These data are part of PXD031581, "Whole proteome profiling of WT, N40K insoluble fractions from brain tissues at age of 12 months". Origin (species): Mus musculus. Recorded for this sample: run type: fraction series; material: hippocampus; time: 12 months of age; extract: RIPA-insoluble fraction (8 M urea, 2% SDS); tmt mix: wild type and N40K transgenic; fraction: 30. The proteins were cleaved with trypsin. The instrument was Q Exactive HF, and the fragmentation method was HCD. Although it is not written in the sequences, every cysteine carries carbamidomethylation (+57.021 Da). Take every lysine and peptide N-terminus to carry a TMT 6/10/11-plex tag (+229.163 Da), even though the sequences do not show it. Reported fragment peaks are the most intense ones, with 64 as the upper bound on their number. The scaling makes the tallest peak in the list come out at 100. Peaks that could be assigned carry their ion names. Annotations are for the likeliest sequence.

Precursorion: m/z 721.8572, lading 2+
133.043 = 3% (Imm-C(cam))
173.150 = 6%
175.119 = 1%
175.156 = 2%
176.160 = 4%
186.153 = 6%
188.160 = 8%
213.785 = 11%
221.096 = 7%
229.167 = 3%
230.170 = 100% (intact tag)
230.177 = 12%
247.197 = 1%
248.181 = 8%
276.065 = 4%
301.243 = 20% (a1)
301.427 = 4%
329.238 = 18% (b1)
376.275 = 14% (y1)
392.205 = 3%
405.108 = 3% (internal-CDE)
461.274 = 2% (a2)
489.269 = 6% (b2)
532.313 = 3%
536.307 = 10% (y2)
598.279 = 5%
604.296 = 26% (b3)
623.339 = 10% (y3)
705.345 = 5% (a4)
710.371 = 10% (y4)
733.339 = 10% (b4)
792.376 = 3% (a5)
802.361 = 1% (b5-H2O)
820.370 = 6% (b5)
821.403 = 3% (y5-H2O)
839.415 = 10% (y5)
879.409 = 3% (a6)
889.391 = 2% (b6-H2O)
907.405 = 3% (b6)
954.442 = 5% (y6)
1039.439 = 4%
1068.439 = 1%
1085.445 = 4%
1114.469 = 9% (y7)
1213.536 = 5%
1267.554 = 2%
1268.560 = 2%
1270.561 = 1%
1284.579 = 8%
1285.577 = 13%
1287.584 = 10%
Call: VCDESSCK
Confidence in the match: 99%
PTMs: only the fixed ones
Molecular formula: C52[13C]8H101N13[15N]2O21S2
Theoretical neutral mass: 1441.6947 Da
Bond coverage: 7 of 7
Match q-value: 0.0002
Source protein: Tomoregulin-1 (Tmeff1, Q6PFE7)
Protein positions: 68-75
Observed mass: 1441.700 Da
Order taken from the database: none